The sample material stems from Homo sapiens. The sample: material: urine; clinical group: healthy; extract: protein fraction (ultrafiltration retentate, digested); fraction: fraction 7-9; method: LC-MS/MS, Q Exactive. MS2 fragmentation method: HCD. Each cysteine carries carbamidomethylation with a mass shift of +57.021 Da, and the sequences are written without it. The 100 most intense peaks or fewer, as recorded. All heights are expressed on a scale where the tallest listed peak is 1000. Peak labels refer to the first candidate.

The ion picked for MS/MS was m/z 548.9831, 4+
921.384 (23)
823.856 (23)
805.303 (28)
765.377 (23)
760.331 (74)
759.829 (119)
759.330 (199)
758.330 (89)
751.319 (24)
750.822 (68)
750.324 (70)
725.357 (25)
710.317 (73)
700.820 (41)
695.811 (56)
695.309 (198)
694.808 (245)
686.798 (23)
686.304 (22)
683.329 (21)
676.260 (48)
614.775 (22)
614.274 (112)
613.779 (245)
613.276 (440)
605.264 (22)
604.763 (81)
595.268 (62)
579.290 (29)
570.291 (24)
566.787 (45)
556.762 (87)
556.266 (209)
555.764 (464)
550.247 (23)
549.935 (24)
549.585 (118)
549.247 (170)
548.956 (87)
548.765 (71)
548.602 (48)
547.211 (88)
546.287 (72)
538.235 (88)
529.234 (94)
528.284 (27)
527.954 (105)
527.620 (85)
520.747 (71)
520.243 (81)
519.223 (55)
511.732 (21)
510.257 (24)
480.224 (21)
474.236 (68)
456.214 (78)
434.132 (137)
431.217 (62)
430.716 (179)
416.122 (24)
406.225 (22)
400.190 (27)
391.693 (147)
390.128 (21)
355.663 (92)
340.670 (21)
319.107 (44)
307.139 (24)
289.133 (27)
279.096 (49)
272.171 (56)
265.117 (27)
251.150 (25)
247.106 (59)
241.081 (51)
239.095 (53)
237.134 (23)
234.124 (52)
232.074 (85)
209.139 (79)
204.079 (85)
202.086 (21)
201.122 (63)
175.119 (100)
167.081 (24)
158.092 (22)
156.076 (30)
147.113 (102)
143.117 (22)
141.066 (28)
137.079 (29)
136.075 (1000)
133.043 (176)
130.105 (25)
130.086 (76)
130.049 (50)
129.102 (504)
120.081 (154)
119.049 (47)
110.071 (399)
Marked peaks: 175.119 = y(1); 272.171 = y(2); 725.357 = y(5); 391.693 = y(6)^2; 456.214 = y(7)^2; 520.243 = y(8)^2; 555.764 = y(9)^2; 613.276 = y(10)^2; 694.808 = y(11)^2; 759.330 = y(12)^2; 823.856 = y(13)^2; 232.074 = b(2); 319.107 = b(3); 434.132 = b(4); 547.211 = b(5); 676.260 = b(6); 805.303 = b(7); 158.092 = y(1)-17; 570.291 = y(4)-18; 511.732 = y(8)-17^2; 604.763 = y(10)-17^2; 686.304 = y(11)-17^2; 750.324 = y(12)-18^2; 416.122 = b(4)-18; 133.043 = a(1); 204.079 = a(2); 519.223 = a(5); 279.096 = internal-YD; 110.071 = immonium H; 136.075 = immonium Y; 137.079 = immonium Y iso1; 520.747 = y(8)^2 iso1; 556.266 = y(9)^2 iso1; 605.264 = y(10)-17^2 iso1; 613.779 = y(10)^2 iso1; 695.309 = y(11)^2 iso1; 695.811 = y(11)^2 iso2; 750.822 = y(12)-18^2 iso1; 751.319 = y(12)-18^2 iso2; 759.829 = y(12)^2 iso1; 760.331 = y(12)^2 iso2
Proposed peptide: CASDLEEYDAQEGHCRPR, 99%
Modifications: only the fixed ones; Intensity explained: 59%; Cleavages seen: 14 of 17; Protein match: Latent-transforming growth factor beta-binding protein 2 (LTBP2, Q14767); Species: Homo sapiens